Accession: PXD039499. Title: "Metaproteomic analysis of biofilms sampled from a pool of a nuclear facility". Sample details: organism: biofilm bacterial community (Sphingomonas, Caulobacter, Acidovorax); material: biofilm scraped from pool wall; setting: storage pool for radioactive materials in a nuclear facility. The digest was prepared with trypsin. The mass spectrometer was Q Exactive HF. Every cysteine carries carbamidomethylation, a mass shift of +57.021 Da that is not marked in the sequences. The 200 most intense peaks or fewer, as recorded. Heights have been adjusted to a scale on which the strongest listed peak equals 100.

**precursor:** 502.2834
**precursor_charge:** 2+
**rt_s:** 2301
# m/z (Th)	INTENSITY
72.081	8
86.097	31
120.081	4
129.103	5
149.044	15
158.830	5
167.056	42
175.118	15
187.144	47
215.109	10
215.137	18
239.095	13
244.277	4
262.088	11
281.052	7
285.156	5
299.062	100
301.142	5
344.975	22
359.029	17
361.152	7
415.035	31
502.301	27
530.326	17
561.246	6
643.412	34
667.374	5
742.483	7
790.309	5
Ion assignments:
175.118	y1
530.326	y4
643.412	y5
742.483	y6
262.088	b2
361.152	b3
72.081	imm(V)
86.097	imm(L/I)
Proposed peptides:
1. M[Oxidation]NVILLER | firm
PTMs: oxidation on M1 | Chemical formula: C43H78N12O13S | Monoisotopic mass: 1002.5532 Da | Error: -1.0 ppm | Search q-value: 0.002 | Precursor neutral mass: 1002.552 Da | Order taken from the database: M1-N2, L5-E7